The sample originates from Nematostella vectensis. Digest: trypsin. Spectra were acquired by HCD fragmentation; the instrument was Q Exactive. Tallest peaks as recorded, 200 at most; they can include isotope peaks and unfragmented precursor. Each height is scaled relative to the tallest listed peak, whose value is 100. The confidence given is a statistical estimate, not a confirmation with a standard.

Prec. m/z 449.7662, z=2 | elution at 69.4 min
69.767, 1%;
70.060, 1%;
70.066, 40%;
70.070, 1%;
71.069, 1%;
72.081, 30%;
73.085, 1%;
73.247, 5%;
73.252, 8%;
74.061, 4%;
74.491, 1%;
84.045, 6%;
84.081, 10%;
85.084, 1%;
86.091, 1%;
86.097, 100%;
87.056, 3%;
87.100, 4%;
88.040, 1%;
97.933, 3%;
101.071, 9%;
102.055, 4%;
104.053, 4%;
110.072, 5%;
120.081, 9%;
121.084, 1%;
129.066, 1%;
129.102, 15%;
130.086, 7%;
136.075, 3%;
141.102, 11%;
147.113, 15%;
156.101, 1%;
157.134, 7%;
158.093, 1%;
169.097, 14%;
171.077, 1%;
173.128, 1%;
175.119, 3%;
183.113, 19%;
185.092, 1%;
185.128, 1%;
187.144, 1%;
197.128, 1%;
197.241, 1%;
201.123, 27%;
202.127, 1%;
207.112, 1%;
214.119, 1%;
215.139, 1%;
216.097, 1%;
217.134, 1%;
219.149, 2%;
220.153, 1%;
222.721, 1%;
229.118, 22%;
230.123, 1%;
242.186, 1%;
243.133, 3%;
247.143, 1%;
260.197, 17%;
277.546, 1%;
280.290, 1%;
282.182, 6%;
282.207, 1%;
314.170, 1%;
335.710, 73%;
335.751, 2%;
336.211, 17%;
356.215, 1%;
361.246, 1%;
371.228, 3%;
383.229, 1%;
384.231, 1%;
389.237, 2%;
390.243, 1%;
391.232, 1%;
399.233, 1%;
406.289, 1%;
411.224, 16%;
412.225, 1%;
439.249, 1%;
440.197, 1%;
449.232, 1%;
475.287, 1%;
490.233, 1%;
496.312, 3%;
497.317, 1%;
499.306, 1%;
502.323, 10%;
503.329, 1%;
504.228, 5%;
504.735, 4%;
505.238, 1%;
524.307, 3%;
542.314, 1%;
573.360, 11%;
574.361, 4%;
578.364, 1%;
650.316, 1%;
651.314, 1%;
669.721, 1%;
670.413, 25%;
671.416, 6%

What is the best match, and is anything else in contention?
LDPAIELK
ID confidence: near certain

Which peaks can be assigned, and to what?
m/z 147.113: y1
m/z 260.197: y2
m/z 389.237: y3
m/z 502.323: y4
m/z 573.360: y5
m/z 670.413: y6
m/z 335.710: y6^2
m/z 229.118: b2
m/z 129.102: y1-18
m/z 130.086: y1-17
m/z 242.186: y2-18
m/z 371.228: y3-18
m/z 201.123: a2
m/z 141.102: int(PA-28)
m/z 157.134: int(AI-28)
m/z 169.097: int(PA)
m/z 185.128: int(AI)
m/z 215.139: int(IE-28)
m/z 243.133: int(IE)
m/z 282.182: int(PAI)
m/z 314.170: int(AIE)
m/z 356.215: int(IEL)
m/z 411.224: int(PAIE)
m/z 524.307: int(PAIEL)
m/z 70.066: imm(P)
m/z 84.045: imm(E-18)
m/z 84.081: imm(K-17)
m/z 86.097: imm(L/I)
m/z 88.040: imm(D)
m/z 102.055: imm(E)
m/z 71.069: imm(P) 13C
m/z 85.084: imm(K-17) 13C
m/z 87.100: imm(L/I) 13C
m/z 202.127: a2 13C
m/z 230.123: b2 13C
m/z 336.211: y6^2 13C
m/z 390.243: y3 13C
m/z 412.225: int(PAIE) 13C
m/z 503.329: y4 13C
m/z 574.361: y5 13C
m/z 671.416: y6 13C

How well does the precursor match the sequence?
Calc. m/z 449.7658, error +0.8 ppm.

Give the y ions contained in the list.
y1, y2, y3, y4, y5 and y6.